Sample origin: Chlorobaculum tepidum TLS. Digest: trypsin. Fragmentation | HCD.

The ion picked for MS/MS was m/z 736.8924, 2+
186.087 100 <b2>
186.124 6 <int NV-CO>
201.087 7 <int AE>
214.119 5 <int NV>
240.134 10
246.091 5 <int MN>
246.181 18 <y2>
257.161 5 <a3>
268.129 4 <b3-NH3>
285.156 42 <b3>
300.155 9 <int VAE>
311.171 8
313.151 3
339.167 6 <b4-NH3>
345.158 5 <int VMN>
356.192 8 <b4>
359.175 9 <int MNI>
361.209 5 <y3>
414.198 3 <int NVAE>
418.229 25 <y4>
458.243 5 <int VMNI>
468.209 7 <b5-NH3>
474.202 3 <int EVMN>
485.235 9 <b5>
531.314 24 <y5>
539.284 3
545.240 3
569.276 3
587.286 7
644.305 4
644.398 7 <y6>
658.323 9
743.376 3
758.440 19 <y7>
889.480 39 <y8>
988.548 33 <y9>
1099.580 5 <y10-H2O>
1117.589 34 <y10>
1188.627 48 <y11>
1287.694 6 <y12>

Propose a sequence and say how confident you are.
- ANVAEVMNIIGDVK, 0.99

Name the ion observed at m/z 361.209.
That's y3 at m/z 361.209, in other words the last 3 residues (DVK), charge 1+.

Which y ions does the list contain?
y2, y3, y4, y5, y6, y7, y8, y9, y10, y11 and y12.

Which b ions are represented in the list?
b2, b3, b4 and b5.

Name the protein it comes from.
Ribose-phosphate pyrophosphokinase (prs, Q8KCQ2), residues 198 to 211.